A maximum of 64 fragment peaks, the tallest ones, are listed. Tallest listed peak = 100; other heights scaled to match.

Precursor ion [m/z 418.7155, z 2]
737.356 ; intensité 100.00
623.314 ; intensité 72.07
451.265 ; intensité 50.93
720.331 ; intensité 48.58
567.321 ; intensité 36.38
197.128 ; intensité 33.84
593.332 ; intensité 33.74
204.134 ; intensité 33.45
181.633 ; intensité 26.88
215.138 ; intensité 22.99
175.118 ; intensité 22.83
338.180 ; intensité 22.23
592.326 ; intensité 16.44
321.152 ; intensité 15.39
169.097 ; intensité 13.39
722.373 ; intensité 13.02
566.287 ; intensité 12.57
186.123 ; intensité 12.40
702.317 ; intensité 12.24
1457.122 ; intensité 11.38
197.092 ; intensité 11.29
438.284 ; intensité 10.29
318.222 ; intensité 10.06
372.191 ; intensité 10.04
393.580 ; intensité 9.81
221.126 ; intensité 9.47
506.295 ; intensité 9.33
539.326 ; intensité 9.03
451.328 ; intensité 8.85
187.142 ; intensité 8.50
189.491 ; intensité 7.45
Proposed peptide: VNGDIYR (0.99)
Calculated monoisotopic mass: 835.4188 Da
Share of listed intensity explained: 52%
Taxon: Saccharomyces cerevisiae
Precursor neutral mass: 835.416 Da
Stretches of unproven order: none
What each peak is:
175.118 → y1
338.180 → y2
451.265 → y3
566.287 → y4
623.314 → y5
737.356 → y6
321.152 → y2-NH3
720.331 → y6-NH3
197.092 → b2-NH3
186.123 → a2

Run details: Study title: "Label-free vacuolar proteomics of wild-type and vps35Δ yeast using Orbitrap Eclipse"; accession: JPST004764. Species of origin: Saccharomyces cerevisiae. Sample conditions: strain: BY4741; material: isolated vacuoles; genotype: vps35 deletion; time: stationary phase. Proteins were cut into peptides with trypsin. For these measurements the instrument was Orbitrap Eclipse and fragmentation was done by HCD.